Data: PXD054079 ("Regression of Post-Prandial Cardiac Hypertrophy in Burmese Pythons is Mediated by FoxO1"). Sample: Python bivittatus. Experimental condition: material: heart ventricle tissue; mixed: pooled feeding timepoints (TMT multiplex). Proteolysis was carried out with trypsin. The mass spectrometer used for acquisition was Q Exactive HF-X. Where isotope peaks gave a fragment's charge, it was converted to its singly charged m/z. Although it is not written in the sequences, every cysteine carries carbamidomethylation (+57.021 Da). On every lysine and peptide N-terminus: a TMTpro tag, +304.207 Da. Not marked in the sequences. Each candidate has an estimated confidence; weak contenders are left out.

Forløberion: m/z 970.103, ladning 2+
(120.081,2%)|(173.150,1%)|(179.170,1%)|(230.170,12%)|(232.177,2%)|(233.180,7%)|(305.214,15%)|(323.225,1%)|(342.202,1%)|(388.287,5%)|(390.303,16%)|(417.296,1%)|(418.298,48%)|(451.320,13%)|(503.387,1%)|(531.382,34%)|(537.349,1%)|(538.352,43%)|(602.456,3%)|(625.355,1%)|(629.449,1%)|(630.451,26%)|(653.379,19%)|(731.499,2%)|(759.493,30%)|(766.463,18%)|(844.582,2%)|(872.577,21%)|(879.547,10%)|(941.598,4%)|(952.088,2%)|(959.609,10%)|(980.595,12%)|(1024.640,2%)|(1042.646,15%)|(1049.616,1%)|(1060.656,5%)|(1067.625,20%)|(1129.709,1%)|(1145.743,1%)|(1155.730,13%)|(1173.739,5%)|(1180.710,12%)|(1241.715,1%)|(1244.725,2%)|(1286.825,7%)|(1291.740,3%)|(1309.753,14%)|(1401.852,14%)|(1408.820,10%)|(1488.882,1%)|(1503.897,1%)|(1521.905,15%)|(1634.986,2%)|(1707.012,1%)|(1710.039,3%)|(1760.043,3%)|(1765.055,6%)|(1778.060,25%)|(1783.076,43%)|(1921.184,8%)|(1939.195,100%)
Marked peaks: 305.214 = intact tag, 342.202 = int. LVE, 390.303 = a(1), 418.298 = b(1), 451.320 = y(1), 503.387 = a(2), 531.382 = b(2), 538.352 = y(2), 602.456 = a(3), 630.451 = b(3), 653.379 = y(3), 731.499 = a(4), 759.493 = b(4), 766.463 = y(4), 844.582 = a(5), 872.577 = b(5), 879.547 = y(5), 941.598 = b(6)-H2O, 959.609 = b(6), 980.595 = y(6), 1042.646 = b(7)-H2O, 1049.616 = y(7)-H2O, 1060.656 = b(7), 1067.625 = y(7), 1145.743 = a(8), 1155.730 = b(8)-H2O, 1173.739 = b(8), 1180.710 = y(8), 1286.825 = b(9), 1291.740 = y(9)-H2O, 1309.753 = y(9), 1401.852 = b(10), 1408.820 = y(10), 1488.882 = b(11), 1503.897 = y(11)-H2O, 1521.905 = y(11), 1939.195 = parent
Sequence: ILVELSTLLDSK 99%
Formula: C76[13C]14H157N15[15N]4O26; Theoretical neutral mass: 1938.1898 Da; Share of listed intensity explained: 81%; Cleavages seen: 11 of 11; Species: Python bivittatus